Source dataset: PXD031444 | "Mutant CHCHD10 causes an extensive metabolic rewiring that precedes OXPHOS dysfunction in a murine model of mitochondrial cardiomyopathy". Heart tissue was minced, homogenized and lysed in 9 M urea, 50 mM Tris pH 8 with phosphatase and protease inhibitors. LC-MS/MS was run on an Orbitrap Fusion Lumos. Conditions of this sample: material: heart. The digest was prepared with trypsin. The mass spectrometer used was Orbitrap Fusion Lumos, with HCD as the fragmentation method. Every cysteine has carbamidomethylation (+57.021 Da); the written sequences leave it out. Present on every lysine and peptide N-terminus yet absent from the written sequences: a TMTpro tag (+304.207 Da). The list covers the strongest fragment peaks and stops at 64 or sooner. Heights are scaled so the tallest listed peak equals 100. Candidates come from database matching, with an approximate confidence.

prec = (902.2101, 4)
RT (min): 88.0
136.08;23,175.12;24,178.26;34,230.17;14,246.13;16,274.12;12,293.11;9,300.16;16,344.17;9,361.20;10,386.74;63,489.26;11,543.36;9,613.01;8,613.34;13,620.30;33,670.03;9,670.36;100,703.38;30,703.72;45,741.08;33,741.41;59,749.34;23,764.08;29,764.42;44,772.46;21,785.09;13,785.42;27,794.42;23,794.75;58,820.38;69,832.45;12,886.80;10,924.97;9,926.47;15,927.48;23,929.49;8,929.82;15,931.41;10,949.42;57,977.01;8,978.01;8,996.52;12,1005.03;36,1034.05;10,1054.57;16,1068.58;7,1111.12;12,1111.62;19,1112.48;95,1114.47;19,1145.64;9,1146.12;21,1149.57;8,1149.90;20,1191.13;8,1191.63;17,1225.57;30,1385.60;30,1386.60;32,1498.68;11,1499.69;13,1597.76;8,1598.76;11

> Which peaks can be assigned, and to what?
* 175.12 = y1 +R
* 361.20 = y2 +W
* 489.26 = y3 +Q
* 620.30 = y4 +M
* 749.34 = y5 +E
* 820.38 = y6 +A
* 949.42 = y7 +E
* 1112.48 = y8 +Y
* 1225.57 = y9 +I
* 1385.60 = y10 +C
* 1498.68 = y11 +L
* 1597.76 = y12 +V
* 772.46 = b4
* 386.74 = b4²⁺
* 613.01 = b10³⁺
* 1005.03 = b12²⁺ +GD
* 670.36 = b12³⁺
* 1054.57 = b13²⁺ +V
* 703.38 = b13³⁺
* 1111.12 = b14²⁺ +L
* 741.08 = b14³⁺
* 1191.13 = b15²⁺ +C
* 794.42 = b15³⁺
* 929.49 = b18³⁺ +IYE
* 344.17 = y2-NH3
* 931.41 = y7-H2O
* 543.36 = b2-NH3
* 996.52 = b12-NH3²⁺
* 246.13 = LC-CO internal
* 274.12 = LC internal
* 293.11 = YE internal
* 136.08 = imm. Y
* 613.34 = b10³⁺ M+1
* 703.72 = b13³⁺ M+1
* 741.41 = b14³⁺ M+1
* 794.75 = b15³⁺ M+1
* 929.82 = b18³⁺ M+1
* 1111.62 = b14²⁺ M+1
* 1191.63 = b15²⁺ M+1
* 1386.60 = y10 M+1
* 1499.69 = y11 M+1
* 1598.76 = y12 M+1

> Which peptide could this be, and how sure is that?
RVPDITECKEGDVLCIYEAEMQWR
Assignment confidence: 99%
Next best: -

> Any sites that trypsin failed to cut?
Cleavage did not occur after R1 and K9; the total is 2.

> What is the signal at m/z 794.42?
That's b15³⁺ at m/z 794.42, in other words the first 15 residues (RVPDITECKEGDVLC), charge 3+.

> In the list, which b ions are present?
b4, b10, b12, b13, b14, b15 and b18.